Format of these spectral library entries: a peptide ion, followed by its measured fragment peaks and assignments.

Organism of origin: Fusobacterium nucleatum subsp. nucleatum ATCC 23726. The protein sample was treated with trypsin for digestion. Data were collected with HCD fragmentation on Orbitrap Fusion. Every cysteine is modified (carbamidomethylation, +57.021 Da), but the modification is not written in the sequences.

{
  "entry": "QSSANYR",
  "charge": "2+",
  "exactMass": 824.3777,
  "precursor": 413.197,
  "mz_values": [101.072,101.108,102.056,110.071,113.072,120.082,126.057,129.068,129.104,129.121,130.088,136.077,141.068,143.081,147.115,149.447,149.473,158.096,170.094,171.079,173.129,173.423,173.461,175.122,181.063,185.130,186.125,197.129,198.088,204.138,215.141,231.102,244.170,249.130,317.561,338.185,345.147,351.205,388.231,396.190,404.188,404.701,435.208,452.232,465.240,482.200,499.271,517.266,523.267,581.274,610.303,628.290,646.309,695.347,697.344,710.313],
  "intensity_values": [6.6,7.6,13.6,15.1,8.5,30.3,8.7,6.6,100.0,9.4,38.2,38.7,11.2,7.0,32.4,16.9,17.1,8.2,17.7,15.4,12.6,28.5,35.8,27.8,8.7,9.0,10.2,11.6,7.8,22.0,24.8,11.0,9.2,32.3,8.9,15.0,13.2,13.7,12.0,16.0,10.0,10.2,13.2,28.4,14.4,9.1,11.0,13.8,20.4,16.0,35.0,10.9,30.5,19.8,12.9,14.8],
  "label": ["a1","","","","","","","","","","","Y immonium","","","","","","y1-17","","","","","","y1","","","","","b2-18","","","","","","","y2","","","","","","","y3-17","y3","","","","","y4","","y5","","","","y6",""]
}
ID confidence: 99%